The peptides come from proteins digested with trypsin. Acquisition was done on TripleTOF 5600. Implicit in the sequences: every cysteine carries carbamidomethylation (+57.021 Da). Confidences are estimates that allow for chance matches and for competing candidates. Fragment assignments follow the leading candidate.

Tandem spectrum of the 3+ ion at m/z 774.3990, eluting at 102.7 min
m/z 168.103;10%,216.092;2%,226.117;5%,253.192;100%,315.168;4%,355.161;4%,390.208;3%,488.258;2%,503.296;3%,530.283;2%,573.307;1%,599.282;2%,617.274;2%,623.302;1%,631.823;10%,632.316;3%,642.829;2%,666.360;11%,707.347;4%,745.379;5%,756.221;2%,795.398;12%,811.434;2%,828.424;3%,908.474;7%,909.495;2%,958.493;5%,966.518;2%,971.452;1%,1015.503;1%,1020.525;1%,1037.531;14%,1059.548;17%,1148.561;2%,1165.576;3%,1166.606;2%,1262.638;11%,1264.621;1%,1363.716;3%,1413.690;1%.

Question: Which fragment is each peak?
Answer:
390.21	y3 +TNR
503.30	y4 +L
666.36	y5 +Y
795.40	y6 +E
908.47	y7 +I
1037.53	y8 +E
1165.58	y9 +Q
1262.64	y10 +P
631.82	y10++
315.17	b3 +SQV
811.43	b8
958.49	b9 +F
1059.55	b10 +T
530.28	b10++
642.83	b12++ +PQ
1413.69	b13 +E
707.35	b13++
828.42	b15++ +IE
1148.56	y9-NH3
623.30	y10-NH3++
226.12	internal-PQ
355.16	internal-PQE

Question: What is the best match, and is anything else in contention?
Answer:
1. SQVKPPSSFTPQEIEYLTNR | confident